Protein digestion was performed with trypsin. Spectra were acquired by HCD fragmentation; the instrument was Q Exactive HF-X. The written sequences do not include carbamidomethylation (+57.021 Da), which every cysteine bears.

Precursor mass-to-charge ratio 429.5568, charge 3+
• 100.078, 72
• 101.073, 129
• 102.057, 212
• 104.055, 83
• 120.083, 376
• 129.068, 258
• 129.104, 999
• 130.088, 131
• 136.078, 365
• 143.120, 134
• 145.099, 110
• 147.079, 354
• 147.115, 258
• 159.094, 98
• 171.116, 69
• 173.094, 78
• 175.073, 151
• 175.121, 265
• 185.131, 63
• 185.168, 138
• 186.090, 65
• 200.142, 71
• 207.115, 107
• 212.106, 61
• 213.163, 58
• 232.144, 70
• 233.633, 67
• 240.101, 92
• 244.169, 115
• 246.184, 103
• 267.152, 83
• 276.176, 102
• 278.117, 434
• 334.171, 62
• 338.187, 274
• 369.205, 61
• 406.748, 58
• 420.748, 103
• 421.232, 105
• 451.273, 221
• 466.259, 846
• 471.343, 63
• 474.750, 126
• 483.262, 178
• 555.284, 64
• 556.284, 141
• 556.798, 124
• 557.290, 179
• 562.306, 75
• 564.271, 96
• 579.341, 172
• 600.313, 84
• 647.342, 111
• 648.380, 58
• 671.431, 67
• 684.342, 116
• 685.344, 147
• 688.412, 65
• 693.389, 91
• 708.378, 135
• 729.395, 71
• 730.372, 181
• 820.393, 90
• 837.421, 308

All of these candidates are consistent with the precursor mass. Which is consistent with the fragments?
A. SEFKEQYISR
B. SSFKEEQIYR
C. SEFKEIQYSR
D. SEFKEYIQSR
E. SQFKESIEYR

Answer B: SSFKEEQIYR.

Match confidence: 0.99
Ion assignments:
101.073,imm Q
102.057,imm E
120.083,imm F
136.078,imm Y
147.079,a2
175.073,b2
175.121,y1
338.187,y2
451.273,y3
474.750,y7-NH3++
483.262,y7++
556.798,y8++
562.306,y4-NH3
600.313,y9++
708.378,y5
820.393,y6-NH3
837.421,y6